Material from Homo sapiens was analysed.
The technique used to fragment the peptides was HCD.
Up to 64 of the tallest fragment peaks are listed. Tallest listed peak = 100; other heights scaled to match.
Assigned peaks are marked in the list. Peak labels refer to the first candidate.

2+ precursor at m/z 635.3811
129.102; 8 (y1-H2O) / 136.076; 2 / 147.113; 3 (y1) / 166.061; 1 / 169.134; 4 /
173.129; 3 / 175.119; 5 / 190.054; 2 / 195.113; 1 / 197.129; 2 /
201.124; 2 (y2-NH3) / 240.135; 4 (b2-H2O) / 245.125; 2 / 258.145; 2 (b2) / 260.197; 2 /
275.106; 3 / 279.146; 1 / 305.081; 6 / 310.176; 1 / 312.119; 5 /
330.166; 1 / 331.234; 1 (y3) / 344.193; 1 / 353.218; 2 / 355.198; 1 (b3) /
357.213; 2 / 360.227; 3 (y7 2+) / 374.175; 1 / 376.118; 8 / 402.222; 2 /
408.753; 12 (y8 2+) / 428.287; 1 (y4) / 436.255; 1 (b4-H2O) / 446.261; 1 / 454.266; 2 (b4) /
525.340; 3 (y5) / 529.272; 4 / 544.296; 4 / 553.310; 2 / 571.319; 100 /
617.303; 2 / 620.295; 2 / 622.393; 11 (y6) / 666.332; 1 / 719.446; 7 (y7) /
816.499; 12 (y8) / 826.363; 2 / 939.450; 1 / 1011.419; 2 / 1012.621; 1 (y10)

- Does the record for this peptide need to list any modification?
  None.

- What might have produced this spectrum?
  * EKPVPPPPPIAK (prob. 0.99)

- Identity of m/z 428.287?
  m/z 428.287 is assigned as y4, that is, the last 4 residues (PIAK), charge 1+.

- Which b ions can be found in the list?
  b2, b3 and b4.

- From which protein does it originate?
  CD2-associated protein (CD2AP, Q9Y5K6), residues 414 to 425.

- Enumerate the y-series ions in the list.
  y1, y3, y4, y5, y6, y7, y8 and y10.